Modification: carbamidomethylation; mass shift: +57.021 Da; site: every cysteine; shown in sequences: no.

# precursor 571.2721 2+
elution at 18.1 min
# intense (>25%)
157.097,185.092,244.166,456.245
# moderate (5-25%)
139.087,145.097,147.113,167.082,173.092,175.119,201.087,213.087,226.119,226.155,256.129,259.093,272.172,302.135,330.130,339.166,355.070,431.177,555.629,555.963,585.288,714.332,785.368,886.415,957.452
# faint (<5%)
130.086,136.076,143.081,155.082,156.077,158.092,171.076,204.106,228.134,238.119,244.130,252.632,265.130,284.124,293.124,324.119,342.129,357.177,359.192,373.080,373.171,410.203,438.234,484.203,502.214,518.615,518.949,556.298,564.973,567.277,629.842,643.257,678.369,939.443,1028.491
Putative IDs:
#1 (ac)-AAATAEEPDPK (confident)
Mods: acetylation on the N-terminus
Formula: C48H76N12O20
Precursor mass error: -0.2 ppm
Explained intensity: 82%
Taxon: Homo sapiens
Order taken from the database: none
Fragment annotation:
- y2, 244.17
- a2, 157.10
- b2, 185.09
- y4, 456.25
- b3, 256.13
- y7, 785.37
- y8, 886.42
- y9, 957.45
- b2-H2O, 167.08
- y1, 147.11
- internal AT, 173.09
- b4-H2O, 339.17
- y6, 714.33
- y2-H2O, 226.16
- internal PD, 213.09
- internal AT-CO, 145.10
- internal AAT-H2O, 226.12
- y5, 585.29
- internal AE, 201.09
- internal EE, 259.09
- internal TAE, 302.14
- internal AEE, 330.13
- internal TAEE, 431.18
- internal AT-H2O, 155.08
- y1-NH3, 130.09
- internal AA, 143.08
- b4, 357.18
- y5-H2O, 567.28
- b5-H2O, 410.20
- internal ATAE, 373.17
- y10, 1028.49
- y3, 359.19
- b3-H2O, 238.12
- internal AAT, 244.13
- internal EPD-H2O, 324.12
- a3, 228.13
- y4-H2O, 438.23
- y9-H2O, 939.44
- internal EPD, 342.13
- internal TAE-H2O, 284.12

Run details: The sample comes from Homo sapiens. The sample: clinical group: histologically normal; time: fetal; material: heart; extract: SDS-PAGE gel protein fractionation; method: gel fractionation, LTQ Orbitrap Velos; fraction: 15. Cleaved with trypsin. Acquired with HCD fragmentation.